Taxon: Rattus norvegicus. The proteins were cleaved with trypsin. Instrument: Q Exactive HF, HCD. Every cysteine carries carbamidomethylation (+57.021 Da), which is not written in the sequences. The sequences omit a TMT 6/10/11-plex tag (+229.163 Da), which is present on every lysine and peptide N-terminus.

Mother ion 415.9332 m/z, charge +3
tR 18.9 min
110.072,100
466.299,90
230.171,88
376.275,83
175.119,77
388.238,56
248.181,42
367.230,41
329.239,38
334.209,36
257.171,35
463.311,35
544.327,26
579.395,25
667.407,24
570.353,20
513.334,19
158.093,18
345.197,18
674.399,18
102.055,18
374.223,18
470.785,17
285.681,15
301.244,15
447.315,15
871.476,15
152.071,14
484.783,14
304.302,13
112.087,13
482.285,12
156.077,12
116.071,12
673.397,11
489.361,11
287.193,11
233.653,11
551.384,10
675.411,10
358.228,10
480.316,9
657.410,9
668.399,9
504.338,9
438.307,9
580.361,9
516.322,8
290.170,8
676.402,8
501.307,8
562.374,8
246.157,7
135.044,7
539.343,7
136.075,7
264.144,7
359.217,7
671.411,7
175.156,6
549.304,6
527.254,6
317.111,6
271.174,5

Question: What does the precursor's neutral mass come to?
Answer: 1244.778 Da, found by subtracting 1.00728 from the m/z and multiplying the difference by 3.

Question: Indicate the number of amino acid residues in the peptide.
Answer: It contains 7 residues.

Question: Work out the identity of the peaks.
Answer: 376.275 (y1+) | 513.334 (y2+) | 257.171 (y2++) | 570.353 (y3+) | 285.681 (y3++) | 667.407 (y4+) | 334.209 (y4++) | 329.239 (b1+) | 466.299 (b2+) | 233.653 (b2++) | 367.230 (b5++) | 358.228 (b5-H2O++) | 301.244 (a1+) | 438.307 (a2+) | 551.384 (a3+) | 110.072 (imm(H)) | 230.171 (tag ion)

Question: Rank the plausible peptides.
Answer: VHLPGHK
Confidence in the match: 0.99